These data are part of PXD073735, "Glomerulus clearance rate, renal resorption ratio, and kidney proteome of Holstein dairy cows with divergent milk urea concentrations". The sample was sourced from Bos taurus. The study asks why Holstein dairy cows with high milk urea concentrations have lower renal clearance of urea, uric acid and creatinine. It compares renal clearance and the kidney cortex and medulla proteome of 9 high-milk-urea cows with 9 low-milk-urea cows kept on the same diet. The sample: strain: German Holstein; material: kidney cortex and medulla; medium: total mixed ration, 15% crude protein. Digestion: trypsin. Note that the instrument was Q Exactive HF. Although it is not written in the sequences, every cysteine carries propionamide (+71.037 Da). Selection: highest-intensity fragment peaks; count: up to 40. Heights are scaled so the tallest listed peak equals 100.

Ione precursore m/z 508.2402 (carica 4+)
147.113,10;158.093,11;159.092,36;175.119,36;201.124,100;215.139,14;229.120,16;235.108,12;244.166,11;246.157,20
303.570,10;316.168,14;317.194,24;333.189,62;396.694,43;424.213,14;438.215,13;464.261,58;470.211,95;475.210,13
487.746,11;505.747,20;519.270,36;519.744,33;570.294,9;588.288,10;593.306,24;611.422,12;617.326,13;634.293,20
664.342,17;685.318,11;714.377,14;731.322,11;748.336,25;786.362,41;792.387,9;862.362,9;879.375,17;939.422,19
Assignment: AHEHIFGM(ox)VLMNDWSAR (near certain)
Mods: oxidation on M8 | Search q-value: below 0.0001 | Order taken from the database: A1-H4, F6-G7
Explained peaks:
* 158.093 = y1-NH3
* 159.092 = Imm-W
* 175.119 = y1
* 246.157 = y2
* 333.189 = y3
* 396.694 = b7++
* 470.211 = b8++
* 475.210 = b4
* 519.270 = y4
* 519.744 = b9++
* 588.288 = b5
* 634.293 = y5
* 731.322 = y6-NH3
* 748.336 = y6
* 792.387 = b7
* 862.362 = y7-NH3
* 879.375 = y7
* 939.422 = b8